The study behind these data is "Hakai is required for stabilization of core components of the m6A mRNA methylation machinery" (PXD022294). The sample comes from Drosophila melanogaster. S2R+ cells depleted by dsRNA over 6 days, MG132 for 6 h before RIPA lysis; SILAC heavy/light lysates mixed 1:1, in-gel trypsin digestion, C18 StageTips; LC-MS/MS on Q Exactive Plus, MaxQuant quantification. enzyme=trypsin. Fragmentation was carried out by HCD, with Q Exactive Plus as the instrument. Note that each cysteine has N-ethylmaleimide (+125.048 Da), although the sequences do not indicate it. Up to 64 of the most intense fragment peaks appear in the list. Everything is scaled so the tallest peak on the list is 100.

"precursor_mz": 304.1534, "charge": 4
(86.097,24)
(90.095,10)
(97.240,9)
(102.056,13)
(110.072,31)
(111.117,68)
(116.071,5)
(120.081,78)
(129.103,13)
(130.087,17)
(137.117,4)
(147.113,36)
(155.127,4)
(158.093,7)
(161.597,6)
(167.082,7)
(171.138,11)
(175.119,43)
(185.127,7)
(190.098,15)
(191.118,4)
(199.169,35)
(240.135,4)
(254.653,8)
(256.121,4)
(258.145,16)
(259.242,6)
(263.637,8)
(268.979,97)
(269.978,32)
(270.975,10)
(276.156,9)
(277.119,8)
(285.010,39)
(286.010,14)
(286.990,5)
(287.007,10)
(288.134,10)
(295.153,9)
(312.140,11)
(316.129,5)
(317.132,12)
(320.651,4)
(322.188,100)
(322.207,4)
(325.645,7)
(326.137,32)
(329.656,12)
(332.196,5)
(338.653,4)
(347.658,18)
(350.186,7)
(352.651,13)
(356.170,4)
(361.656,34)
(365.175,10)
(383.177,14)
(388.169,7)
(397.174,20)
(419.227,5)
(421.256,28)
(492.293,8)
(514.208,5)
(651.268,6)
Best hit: TM[Oxidation]QHHAAVFR (confidence 99%)
Modified residues: oxidation on M2
Matched intensity: 39%
Cleavages seen: 7 of 9
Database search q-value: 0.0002
Source protein: Succinate dehydrogenase [ubiquinone] flavoprotein subunit, mitochondrial (SdhA, Q94523)
Precursor neutral mass: 1212.584 Da
Order not shown by the fragments: T1-Q3
Fragment matches:
mz,ion
110.072,Imm-H
120.081,Imm-F
158.093,y1-NH3
161.597,y2 2+
175.119,y1
317.132,b5-H2O 2+
322.188,y2
326.137,b5 2+
352.651,b6-H2O 2+
361.656,b6 2+
388.169,b7-H2O 2+
397.174,b7 2+
419.227,y7 2+
421.256,y3
492.293,y4
514.208,b4
651.268,b5